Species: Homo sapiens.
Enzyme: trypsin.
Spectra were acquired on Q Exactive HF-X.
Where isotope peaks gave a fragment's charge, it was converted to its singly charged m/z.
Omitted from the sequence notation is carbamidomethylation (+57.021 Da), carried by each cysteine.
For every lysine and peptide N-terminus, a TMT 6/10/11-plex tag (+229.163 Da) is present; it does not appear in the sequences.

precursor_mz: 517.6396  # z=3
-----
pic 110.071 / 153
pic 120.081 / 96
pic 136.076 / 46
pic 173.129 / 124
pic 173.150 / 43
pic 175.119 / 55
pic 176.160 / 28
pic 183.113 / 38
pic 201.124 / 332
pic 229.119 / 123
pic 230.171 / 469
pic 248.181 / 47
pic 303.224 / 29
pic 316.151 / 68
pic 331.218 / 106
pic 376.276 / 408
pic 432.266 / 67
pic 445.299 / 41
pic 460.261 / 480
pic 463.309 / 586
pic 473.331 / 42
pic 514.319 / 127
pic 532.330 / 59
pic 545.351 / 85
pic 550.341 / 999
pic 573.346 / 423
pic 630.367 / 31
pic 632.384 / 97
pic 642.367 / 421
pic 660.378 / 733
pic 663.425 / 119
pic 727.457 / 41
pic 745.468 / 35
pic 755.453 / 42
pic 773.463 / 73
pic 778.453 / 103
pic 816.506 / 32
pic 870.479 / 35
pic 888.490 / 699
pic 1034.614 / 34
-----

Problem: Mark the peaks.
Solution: 376.276 (y(1) +K), 463.309 (y(2) +S), 550.341 (y(3) +S), 663.425 (y(4) +I), 778.453 (y(5) +D), 331.218 (b(1) +T), 460.261 (b(2) +E), 573.346 (b(3) +L), 660.378 (b(4) +S), 773.463 (b(5) +I), 888.490 (b(6) +D), 445.299 (y(2)-H2O), 532.330 (y(3)-H2O), 642.367 (b(4)-H2O), 755.453 (b(5)-H2O), 870.479 (b(6)-H2O), 303.224 (a(1)), 432.266 (a(2)), 545.351 (a(3)), 632.384 (a(4)), 745.468 (a(5)), 173.129 (int LS-CO), 183.113 (int LS-H2O), 201.124 (int LS), 229.119 (int ID), 316.151 (int SID), 230.171 (tag ion)

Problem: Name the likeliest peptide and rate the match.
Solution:
1) TELSIDISSK, probability 99%